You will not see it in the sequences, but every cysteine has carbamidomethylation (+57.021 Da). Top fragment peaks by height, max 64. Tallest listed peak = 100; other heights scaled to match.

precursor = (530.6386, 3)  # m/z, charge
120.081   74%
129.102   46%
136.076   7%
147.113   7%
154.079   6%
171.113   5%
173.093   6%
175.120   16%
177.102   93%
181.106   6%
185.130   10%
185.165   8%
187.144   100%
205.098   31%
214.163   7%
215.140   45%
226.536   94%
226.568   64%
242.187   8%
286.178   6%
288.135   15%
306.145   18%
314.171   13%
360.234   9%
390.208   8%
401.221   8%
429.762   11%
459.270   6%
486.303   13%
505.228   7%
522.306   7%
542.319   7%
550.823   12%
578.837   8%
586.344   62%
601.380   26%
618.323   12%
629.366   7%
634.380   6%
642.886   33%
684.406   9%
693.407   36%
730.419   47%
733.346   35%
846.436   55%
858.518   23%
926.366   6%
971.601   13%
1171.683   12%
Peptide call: GFTLAELKEAGIGRK, probability 0.99
Calculated mass: 1588.8937 Da
Precursor error: +0.2 ppm
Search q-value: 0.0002
From protein: 60S ribosomal protein L13 (FOMPIDRAFT_1028210, S8EI22)
Measured neutral mass: 1588.894 Da
Order not shown by the fragments: G1-F2, A10-I12, G13-R14
Fragment annotation:
120.081   74% imm F
129.102   46% y1-H2O+
136.076   7% n/a
147.113   7% y1+
154.079   6% n/a
171.113   5% GI internal
173.093   6% n/a
175.120   16% n/a
177.102   93% a2+
181.106   6% n/a
185.130   10% LA internal
185.165   8% n/a
187.144   100% n/a
205.098   31% b2+
214.163   7% n/a
215.140   45% n/a
226.536   94% n/a
226.568   64% n/a
242.187   8% LK internal
286.178   6% TLA internal
288.135   15% b3-H2O+
306.145   18% b3+
314.171   13% LAE internal
360.234   9% y3+
390.208   8% n/a
401.221   8% b4-H2O+
429.762   11% y8++
459.270   6% n/a
486.303   13% y9++
505.228   7% n/a
522.306   7% n/a
542.319   7% n/a
550.823   12% y10++
578.837   8% n/a
586.344   62% y11++
601.380   26% y6+
618.323   12% n/a
629.366   7% n/a
634.380   6% y12-NH3++
642.886   33% y12++
684.406   9% y13-H2O++
693.407   36% y13++
730.419   47% y7+
733.346   35% n/a
846.436   55% n/a
858.518   23% y8+
926.366   6% n/a
971.601   13% y9+
1171.683   12% y11+
Probably co-isolated: TLLDIDNTR (2+), giving y1+ = 175.120 | b2+ = 215.140 | y3+ = 390.208 | y5+ = 618.323 | y6+ = 733.346 | y7+ = 846.436

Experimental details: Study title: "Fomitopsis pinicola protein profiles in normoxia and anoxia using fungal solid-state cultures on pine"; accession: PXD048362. Sample species: Fomitopsis pinicola. Shotgun proteomics compared the brown-rot fungus Fomitopsis pinicola grown in solid-state culture on pine wood under normoxia (air) and anoxia (nitrogen). The aim was to characterise the molecular changes, including wood-degrading enzymes, induced by each atmosphere. Proteolysis was carried out with trypsin. MS instrument: Orbitrap Exploris 480.